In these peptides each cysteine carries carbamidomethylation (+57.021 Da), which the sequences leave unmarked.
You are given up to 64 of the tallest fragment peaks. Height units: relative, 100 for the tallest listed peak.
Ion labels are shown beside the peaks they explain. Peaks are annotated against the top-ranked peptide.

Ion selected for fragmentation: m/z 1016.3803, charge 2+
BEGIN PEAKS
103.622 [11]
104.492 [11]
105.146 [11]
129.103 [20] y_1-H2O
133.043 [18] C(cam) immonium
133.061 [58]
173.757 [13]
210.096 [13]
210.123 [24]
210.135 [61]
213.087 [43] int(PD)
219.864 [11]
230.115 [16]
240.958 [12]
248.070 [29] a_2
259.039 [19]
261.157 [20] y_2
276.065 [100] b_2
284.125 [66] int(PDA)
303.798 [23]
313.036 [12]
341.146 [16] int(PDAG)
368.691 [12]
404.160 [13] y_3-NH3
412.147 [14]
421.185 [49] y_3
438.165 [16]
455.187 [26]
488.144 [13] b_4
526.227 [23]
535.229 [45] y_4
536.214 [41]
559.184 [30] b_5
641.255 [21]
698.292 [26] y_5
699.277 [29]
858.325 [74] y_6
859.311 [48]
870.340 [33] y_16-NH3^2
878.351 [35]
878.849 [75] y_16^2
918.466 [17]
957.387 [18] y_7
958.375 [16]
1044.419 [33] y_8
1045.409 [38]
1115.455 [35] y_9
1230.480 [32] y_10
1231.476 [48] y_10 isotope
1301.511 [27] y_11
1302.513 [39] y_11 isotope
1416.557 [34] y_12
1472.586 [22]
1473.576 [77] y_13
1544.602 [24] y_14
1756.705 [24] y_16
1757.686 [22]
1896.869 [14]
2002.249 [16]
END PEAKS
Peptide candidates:
1. DCPDAGN[Deamidated]ADASVCYNCNK - possible
2. DCPDAGNADASVCYN[Deamidated]CNK - unlikely
Precursor neutral mass: 2030.746 Da

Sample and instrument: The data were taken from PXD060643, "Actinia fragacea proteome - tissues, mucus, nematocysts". Derived from Actinia fragacea. Conditions of this sample: extract: SDT buffer protein extract, trypsin digest. Peptides were produced with trypsin as the protease. These are HCD spectra acquired on Q Exactive HF.